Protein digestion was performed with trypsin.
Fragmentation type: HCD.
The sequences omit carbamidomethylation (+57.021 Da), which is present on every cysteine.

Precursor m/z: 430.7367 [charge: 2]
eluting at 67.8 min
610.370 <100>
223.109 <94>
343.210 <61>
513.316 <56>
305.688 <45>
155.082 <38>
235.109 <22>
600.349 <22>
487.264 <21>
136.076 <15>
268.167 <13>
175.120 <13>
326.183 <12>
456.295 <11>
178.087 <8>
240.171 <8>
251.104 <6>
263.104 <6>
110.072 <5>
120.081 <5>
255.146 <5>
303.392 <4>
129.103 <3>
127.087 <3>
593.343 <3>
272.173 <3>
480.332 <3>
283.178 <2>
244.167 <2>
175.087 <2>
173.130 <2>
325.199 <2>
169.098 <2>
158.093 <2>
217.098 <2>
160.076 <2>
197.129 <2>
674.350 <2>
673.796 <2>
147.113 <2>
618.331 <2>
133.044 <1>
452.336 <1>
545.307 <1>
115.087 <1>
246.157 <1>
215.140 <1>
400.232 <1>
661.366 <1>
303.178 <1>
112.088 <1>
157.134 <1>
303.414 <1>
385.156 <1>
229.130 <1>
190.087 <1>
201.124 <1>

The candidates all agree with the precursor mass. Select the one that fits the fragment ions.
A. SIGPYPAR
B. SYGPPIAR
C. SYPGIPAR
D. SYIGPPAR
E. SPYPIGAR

Answer: C
Matches (b and y ions) = 4 for A, 6 for B, 8 for C, 6 for D and 4 for E.

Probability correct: 99%
Assignments:
112.088,Imm-R-17
127.087,internal PG-28
136.076,Imm-Y
155.082,internal PG
158.093,y1-17
169.098,internal PA
175.120,y1
223.109,a2
229.130,y2-17
246.157,y2
251.104,b2
268.167,internal PGI
305.688,y6^2+
325.199,y3-18
326.183,y3-17
343.210,y3
456.295,y4
513.316,y5
593.343,y6-17
610.370,y6